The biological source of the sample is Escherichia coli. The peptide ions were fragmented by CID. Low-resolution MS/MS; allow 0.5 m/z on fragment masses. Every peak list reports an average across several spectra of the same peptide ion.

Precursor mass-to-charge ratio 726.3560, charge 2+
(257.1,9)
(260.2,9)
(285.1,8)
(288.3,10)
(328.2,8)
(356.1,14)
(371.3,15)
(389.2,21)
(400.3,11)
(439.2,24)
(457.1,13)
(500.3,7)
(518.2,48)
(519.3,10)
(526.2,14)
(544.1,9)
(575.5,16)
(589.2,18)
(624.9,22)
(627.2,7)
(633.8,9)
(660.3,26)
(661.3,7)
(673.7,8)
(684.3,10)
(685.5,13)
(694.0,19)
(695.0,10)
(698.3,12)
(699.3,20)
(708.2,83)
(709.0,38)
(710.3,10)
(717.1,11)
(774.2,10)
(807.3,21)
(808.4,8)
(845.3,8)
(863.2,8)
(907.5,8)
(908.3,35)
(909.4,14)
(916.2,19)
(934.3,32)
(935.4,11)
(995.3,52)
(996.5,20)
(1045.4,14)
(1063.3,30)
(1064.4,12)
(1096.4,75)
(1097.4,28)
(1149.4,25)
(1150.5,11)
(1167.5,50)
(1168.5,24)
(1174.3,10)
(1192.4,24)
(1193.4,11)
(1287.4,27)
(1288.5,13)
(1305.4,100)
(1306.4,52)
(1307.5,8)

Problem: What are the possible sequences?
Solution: GGAVATSTM(+15.99)AAEEIK
Estimated probability: 99%

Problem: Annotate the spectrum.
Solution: 257.1 (a4), 260.2 (y2), 285.1 (b4), 356.1 (b5), 389.2 (y3), 439.2 (b6-H2O), 457.1 (b6), 500.3 (y4-H2O), 518.2 (y4), 519.3 (y4 M+1), 526.2 (b7-H2O), 544.1 (b7), 589.2 (y5), 627.2 (b8-H2O), 633.8 (y12^2+), 660.3 (y6), 661.3 (y6 M+1), 717.1 (parent-H2O^2+), 774.2 (b9-H2O), 807.3 (y7), 808.4 (y7 M+1), 845.3 (b10-H2O), 863.2 (b10), 908.3 (y8), 909.4 (y8 M+1), 934.3 (b11), 935.4 (b11 M+1), 995.3 (y9), 1045.4 (b12-H2O), 1063.3 (b12), 1064.4 (b12 M+1), 1096.4 (y10), 1097.4 (y10 M+1), 1149.4 (y11-H2O), 1150.5 (y11-H2O M+1), 1167.5 (y11), 1168.5 (y11 M+1), 1174.3 (b13-H2O), 1192.4 (b13), 1193.4 (b13 M+1), 1287.4 (b14-H2O), 1288.5 (b14-H2O M+1), 1305.4 (b14), 1306.4 (b14 M+1)

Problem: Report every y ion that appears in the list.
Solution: y2, y3, y4, y5, y6, y7, y8, y9, y10, y11 and y12.

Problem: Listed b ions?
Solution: b4, b5, b6, b7, b10, b11, b12, b13 and b14.